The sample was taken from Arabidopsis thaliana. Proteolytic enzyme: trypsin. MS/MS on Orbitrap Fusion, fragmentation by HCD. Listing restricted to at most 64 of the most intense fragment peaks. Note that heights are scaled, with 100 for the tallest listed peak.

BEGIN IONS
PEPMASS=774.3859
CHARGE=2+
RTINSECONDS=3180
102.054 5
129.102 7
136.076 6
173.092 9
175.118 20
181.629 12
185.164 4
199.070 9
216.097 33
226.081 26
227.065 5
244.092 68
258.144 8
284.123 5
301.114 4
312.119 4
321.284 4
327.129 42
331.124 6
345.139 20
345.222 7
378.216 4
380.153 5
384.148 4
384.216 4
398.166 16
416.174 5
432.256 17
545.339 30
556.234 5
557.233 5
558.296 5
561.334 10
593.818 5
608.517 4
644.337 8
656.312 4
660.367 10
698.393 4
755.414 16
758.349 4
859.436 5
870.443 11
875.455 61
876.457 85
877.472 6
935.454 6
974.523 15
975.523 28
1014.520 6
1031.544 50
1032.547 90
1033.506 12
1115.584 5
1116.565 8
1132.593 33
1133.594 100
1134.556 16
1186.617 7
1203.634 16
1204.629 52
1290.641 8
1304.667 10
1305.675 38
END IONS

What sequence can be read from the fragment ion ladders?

With a charge of 2+, the precursor at m/z 774.3859 amounts to 1546.757 Da as a neutral molecule.

y ladder as read from the C-terminus, with water plus a proton (19.018) as the base:
y1 175.118: +156.100 = R
y3 345.222: +170.104 = possibly A + V, or G + L/I (order not shown)
y4 432.256: +87.034 = S
y5 545.339: +113.083 = L/I
y6 660.367: +115.028 = D
y8 875.455: +215.088 = possibly N + T, or Q + S (order not shown)
y9 974.523: +99.068 = V
y10 1031.544: +57.021 = G
y11 1132.593: +101.049 = T
y12 1203.634: +71.041 = A
y13 1304.667: +101.033 = T
Remaining mass between the last y ion and MH+: 243.10 = possibly D + Q, or E + N, or G + W (order not shown)

For the b series, read from the N-terminus and start from a proton (1.007):
b2 244.092: +243.085 = possibly D + Q, or E + N, or G + W (order not shown)
b3 345.139: +101.047 = T
b4 416.174: +71.035 = A

Combined: {243.085}TATGV{215.088}DLS{170.104}R. These steps give only the mass of each gap. L is written for L/I.

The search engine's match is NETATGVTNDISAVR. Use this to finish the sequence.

243.085 = NE (calculated 243.086)
215.088 = TN (calculated 215.091)
170.104 = AV (calculated 170.106)
The whole peptide comes to 1546.759 Da, against 1546.757 measured.

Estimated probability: 0.99
Labelled peaks: b2 244.092, y8 875.455, y10 1031.544, b3-H2O 327.129, y11 1132.593, a2 216.097, y5 545.339, b2-H2O 226.081, b3 345.139, y1 175.118, y4 432.256, b4-H2O 398.166, y12 1203.634, y9 974.523, y6 660.367, y13 1304.667, int(TA) 173.092, int(TGV) 258.144, y3 345.222, y10-NH3 1014.520, int(TND) 331.124, b2-NH3 227.065, immonium E 102.054, b4 416.174, b6-H2O 556.234